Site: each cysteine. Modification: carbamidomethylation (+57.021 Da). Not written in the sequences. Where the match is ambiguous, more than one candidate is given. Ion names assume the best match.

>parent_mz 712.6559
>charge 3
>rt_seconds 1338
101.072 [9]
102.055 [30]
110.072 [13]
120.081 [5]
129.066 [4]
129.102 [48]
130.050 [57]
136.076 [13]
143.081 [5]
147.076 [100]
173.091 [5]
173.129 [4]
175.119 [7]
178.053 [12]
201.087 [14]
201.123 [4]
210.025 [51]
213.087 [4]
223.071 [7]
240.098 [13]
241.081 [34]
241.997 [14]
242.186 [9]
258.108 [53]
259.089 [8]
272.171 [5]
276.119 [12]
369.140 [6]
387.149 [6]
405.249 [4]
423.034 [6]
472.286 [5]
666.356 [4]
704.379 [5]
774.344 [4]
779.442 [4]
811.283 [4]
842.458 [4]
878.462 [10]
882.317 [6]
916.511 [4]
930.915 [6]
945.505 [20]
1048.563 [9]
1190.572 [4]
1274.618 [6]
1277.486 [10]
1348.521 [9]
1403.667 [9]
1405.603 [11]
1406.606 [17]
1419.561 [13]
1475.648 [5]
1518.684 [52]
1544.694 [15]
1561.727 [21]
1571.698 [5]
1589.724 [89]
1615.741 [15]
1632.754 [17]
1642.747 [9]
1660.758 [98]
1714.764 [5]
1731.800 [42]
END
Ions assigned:
ion	m/z
y1 +Q	147.076
y2 +E	276.119
b2 +LK	242.186
b3 +Y	405.249
b5 +FN	666.356
b6 +I	779.442
b7 +H	916.511
b10 +DQD	1274.618
b11 +E	1403.667
b12 +D	1518.684
b13 +A	1589.724
b14 +A	1660.758
b15 +A	1731.800
b16^2+ +E	930.915
y1-H2O	129.066
y1-NH3	130.050
y2-H2O	258.108
y2-NH3	259.089
y3-H2O	387.149
b13-H2O	1571.698
b14-H2O	1642.747
b15-NH3	1714.764
a13	1561.727
AA internal	143.081
AE-CO internal	173.091
AE internal	201.087
imm(Q)	101.072
imm(E)	102.055
imm(H)	110.072
imm(F)	120.081
imm(Y)	136.076
Ranked matches: {"LKYFNIHDQDEDAAAEEQ": "98%"}
Mods: none
Formula: C92H134N24O35
Calculated monoisotopic mass: 2134.9443 Da
Precursor error: +0.7 ppm
Matched intensity: 63%
Cleavages seen: 13 of 17
Protein's organism: Acanthamoeba castellanii
Stretches of unproven order: L1-K2, F4-N5, D8-D10

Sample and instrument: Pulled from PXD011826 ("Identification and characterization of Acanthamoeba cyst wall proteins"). The sample analysed here came from Acanthamoeba castellanii str. Neff. The peptides result from digestion with trypsin.